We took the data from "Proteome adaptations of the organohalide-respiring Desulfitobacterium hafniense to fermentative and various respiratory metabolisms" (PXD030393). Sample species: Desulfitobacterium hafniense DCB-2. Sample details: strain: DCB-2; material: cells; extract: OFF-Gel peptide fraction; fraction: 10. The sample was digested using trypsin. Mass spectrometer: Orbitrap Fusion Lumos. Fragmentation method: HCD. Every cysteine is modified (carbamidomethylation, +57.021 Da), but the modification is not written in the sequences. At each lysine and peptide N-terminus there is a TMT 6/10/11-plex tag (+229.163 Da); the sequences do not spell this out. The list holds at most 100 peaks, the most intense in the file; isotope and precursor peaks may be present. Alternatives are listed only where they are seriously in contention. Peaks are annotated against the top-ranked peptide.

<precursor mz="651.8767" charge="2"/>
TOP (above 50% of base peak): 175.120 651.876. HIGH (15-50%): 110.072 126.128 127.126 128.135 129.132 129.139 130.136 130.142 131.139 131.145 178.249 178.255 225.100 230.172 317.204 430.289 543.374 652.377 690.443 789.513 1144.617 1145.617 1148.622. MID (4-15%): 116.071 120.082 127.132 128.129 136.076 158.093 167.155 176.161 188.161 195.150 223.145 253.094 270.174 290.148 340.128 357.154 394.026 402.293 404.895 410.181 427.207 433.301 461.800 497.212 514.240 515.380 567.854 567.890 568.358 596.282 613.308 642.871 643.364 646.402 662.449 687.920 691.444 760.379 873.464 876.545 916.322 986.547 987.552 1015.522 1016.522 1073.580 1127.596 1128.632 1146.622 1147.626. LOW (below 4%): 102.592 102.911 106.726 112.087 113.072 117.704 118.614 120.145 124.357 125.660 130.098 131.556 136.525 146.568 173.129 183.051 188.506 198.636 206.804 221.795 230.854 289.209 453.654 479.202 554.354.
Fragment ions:
- 110.07: H immonium
- 112.09: R-NH3 immonium
- 120.08: F immonium
- 126.13: reporter ion
- 127.13: reporter ion
- 127.13: reporter ion
- 128.13: reporter ion
- 128.14: reporter ion
- 129.13: reporter ion
- 129.14: reporter ion
- 130.14: reporter ion
- 130.14: reporter ion
- 131.14: reporter ion
- 131.15: reporter ion
- 158.09: y1-NH3
- 175.12: y1
- 225.10: internal-SH
- 230.17: intact tag
- 253.09: internal-HD
- 289.21: a1
- 290.15: y2
- 317.20: b1
- 340.13: internal-SHD
- 402.29: a2
- 410.18: y3-NH3
- 427.21: y3
- 430.29: b2
- 497.21: y4-NH3
- 514.24: y4
- 515.38: a3
- 543.37: b3
- 596.28: y5-NH3
- 613.31: y5
- 642.87: precursor-H2O²⁺
- 643.36: precursor-NH3²⁺
- 651.88: precursor²⁺
- 652.38: precursor²⁺ M+1
- 662.45: a4
- 690.44: b4
- 691.44: b4 M+1
- 760.38: y6
- 789.51: b5
- 873.46: y7
- 876.55: b6
- 986.55: y8
- 987.55: y8 M+1
- 1128.63: b8
Possible peptides:
- SLLFVSHDR	99%
Mods: only the fixed ones | Elemental formula: C56[13C]4H96N15[15N]O16 | Mass error: +7.2 ppm | Explained intensity: 68% | Bond coverage: 8 of 8 | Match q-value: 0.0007 | Protein: ABC transporter related (Dhaf_1085, B8FZS1) | Position in protein: 433-441 | Organism: Desulfitobacterium hafniense | Observed mass: 1301.739 Da